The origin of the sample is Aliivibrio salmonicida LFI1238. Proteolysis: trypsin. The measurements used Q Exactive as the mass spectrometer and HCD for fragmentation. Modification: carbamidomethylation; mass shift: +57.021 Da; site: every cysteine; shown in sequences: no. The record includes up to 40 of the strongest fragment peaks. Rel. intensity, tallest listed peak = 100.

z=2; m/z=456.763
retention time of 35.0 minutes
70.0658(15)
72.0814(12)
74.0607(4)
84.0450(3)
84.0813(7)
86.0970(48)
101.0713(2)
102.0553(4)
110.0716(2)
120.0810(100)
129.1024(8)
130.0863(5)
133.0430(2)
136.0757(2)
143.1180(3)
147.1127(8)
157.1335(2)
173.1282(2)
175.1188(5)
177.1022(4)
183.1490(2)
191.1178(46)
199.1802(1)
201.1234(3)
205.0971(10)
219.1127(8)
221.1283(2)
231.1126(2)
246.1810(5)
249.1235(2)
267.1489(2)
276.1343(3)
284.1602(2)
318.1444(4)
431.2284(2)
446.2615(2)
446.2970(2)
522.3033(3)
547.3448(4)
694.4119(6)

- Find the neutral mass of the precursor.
  The neutral mass is 911.511 Da, from (m/z − 1.00728) × 2.

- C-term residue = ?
  Lysine [K].

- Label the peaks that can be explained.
  72.0814 is imm V; 74.0607 is imm T; 84.0813 is imm K-NH3; 86.0970 is imm L/I; 120.0810 is imm F; 129.1024 is y1-H2O+; 130.0863 is y1-NH3+; 147.1127 is y1+; 173.1282 is internal SL-CO; 191.1178 is a2+; 201.1234 is internal SL; 219.1127 is b2+; 221.1283 is internal FT-CO; 231.1126 is internal FT-H2O; 246.1810 is y2+; 249.1235 is internal FT; 446.2970 is y4+; 547.3448 is y5+; 694.4119 is y6+

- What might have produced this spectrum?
    AFFTSLVK: 99%

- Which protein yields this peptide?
  Type IV pilus, mannose-sensitive hemagglutinin D (MSHD) (mshD, B6EM73), residues 84 to 91.

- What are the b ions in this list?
  b2.